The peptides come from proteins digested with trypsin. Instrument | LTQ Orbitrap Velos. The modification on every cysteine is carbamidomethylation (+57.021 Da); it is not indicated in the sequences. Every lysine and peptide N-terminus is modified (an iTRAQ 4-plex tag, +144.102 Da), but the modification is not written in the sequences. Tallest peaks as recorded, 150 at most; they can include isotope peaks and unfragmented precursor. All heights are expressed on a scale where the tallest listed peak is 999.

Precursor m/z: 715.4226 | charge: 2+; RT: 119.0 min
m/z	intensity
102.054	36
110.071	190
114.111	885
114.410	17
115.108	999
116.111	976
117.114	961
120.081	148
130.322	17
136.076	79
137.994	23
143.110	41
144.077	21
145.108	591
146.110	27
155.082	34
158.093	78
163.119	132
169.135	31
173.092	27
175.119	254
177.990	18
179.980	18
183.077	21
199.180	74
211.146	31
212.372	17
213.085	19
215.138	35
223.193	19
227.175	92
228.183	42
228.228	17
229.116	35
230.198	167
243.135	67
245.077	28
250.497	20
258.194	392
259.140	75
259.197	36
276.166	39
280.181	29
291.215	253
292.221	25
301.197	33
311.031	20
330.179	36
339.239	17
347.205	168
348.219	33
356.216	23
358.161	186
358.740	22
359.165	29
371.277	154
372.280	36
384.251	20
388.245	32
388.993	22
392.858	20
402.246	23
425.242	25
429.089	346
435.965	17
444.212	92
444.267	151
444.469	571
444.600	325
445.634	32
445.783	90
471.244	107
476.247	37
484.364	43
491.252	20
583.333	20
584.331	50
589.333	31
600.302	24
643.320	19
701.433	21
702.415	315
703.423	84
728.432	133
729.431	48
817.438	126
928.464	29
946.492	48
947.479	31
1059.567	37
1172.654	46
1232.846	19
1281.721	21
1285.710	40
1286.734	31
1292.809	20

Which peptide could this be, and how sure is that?
1) IIIEDLLEATR	secure

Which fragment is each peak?
102.05 (imm E), 114.11 (tag reporter), 115.11 (tag reporter), 116.11 (tag reporter), 117.11 (tag reporter), 145.11 (tag ion), 146.11 (tag ion isotope), 158.09 (y1-NH3), 175.12 (y1), 230.20 (a1), 258.19 (b1), 259.14 (y2-NH3), 259.20 (b1 isotope), 276.17 (y2), 330.18 (y3-NH3), 347.21 (y3), 356.22 (IIE internal), 358.16 (IED internal), 359.17 (IED internal isotope), 371.28 (b2), 372.28 (b2 isotope), 471.24 (IIED internal), 476.25 (y4), 484.36 (b3), 589.33 (y5), 702.42 (y6), 703.42 (y6 isotope), 728.43 (b5), 729.43 (b5 isotope), 817.44 (y7), 928.46 (y8-H2O), 946.49 (y8), 1059.57 (y9), 1172.65 (y10)

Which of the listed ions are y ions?
y1, y2, y3, y4, y5, y6, y7, y8, y9 and y10.

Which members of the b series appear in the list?
b1, b2, b3 and b5.